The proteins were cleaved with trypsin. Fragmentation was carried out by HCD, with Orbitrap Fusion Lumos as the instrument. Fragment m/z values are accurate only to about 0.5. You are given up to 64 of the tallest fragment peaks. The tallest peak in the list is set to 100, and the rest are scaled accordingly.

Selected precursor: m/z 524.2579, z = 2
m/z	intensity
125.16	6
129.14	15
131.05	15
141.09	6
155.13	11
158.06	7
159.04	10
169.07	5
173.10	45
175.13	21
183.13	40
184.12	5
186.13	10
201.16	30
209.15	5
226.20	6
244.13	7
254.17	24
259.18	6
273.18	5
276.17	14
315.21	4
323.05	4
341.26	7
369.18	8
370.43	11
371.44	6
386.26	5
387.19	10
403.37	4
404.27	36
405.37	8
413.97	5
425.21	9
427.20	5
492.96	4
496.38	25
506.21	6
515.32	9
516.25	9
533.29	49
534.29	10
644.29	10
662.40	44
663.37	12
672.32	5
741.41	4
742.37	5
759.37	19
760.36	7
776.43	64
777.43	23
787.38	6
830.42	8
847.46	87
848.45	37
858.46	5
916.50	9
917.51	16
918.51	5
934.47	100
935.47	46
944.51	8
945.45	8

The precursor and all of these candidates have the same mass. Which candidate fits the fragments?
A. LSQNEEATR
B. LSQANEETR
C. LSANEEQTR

C = LSANEEQTR. Ion matches (b and y): 5 for A, 7 for B and 12 for C.

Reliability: 0.99
Peaks accounted for: 175.13 = y_1 +R | 276.17 = y_2 +T | 404.27 = y_3 +Q | 533.29 = y_4 +E | 662.40 = y_5 +E | 776.43 = y_6 +N | 847.46 = y_7 +A | 934.47 = y_8 +S | 201.16 = b_2 +LS | 644.29 = b_6 | 158.06 = y_1-NH3 | 259.18 = y_2-NH3 | 387.19 = y_3-NH3 | 759.37 = y_6-NH3 | 830.42 = y_7-NH3 | 916.50 = y_8-H2O | 917.51 = y_8-NH3 | 183.13 = b_2-H2O | 254.17 = b_3-H2O | 369.18 = b_4-NH3 | 173.10 = a_2 | 244.13 = a_3 | 405.37 = y_3 isotope | 534.29 = y_4 isotope | 663.37 = y_5 isotope | 760.36 = y_6-NH3 isotope | 777.43 = y_6 isotope | 848.45 = y_7 isotope | 918.51 = y_8-NH3 isotope | 935.47 = y_8 isotope